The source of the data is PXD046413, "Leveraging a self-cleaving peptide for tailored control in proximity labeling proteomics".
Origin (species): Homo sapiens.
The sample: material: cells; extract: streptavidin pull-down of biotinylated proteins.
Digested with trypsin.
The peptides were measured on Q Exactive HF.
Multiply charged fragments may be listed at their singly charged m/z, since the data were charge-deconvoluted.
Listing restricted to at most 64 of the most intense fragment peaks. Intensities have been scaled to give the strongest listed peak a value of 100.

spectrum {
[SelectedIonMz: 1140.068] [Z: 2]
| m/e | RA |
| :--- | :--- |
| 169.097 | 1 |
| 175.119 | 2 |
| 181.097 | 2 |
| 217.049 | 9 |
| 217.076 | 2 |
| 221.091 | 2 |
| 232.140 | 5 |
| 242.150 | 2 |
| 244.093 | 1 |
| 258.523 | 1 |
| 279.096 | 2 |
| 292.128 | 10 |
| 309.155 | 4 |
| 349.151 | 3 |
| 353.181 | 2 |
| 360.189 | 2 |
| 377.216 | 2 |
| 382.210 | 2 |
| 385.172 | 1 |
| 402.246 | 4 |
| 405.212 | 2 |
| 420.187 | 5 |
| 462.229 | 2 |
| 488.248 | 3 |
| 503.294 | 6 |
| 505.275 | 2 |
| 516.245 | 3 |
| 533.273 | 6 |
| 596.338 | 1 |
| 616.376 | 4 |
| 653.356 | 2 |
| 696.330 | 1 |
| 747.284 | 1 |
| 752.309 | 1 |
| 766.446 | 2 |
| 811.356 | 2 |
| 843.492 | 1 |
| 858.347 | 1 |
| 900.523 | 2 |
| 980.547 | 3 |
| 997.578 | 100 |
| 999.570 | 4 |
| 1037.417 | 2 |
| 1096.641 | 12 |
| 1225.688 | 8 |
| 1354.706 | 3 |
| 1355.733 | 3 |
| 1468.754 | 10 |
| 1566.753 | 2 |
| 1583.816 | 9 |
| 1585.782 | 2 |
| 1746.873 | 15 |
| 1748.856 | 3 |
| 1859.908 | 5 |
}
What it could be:
#1 AGYQLYDNEEVPGGGIITGIGR [very high, 99%]
Elemental formula: C100H155N27O34
Calculated monoisotopic mass: 2278.1230 Da
Protein match: Methylcrotonoyl-CoA carboxylase beta chain, mitochondrial (MCCC2, Q9HCC0)
Location: 104-125
Termini: one end was not made by the enzyme
Fragment assignments:
y1 175.119
y2 232.140
y4 402.246
y5 503.294
y6 616.376
y9 843.492
y10 900.523
y11 997.578
y12 1096.641
y13 1225.688
y15 1468.754
y16 1583.816
y17 1746.873
b3 292.128
b4 420.187
b5 533.273
b6 696.330
b7 811.356
y11-NH3 980.547
y16-NH3 1566.753
b5-NH3 516.245
b9-NH3 1037.417
a5 505.275
internal GY 221.091
internal QL 242.150
internal NE 244.093
internal YD 279.096
internal GYQ 349.151
internal PGGGI 382.210
internal YQL 405.212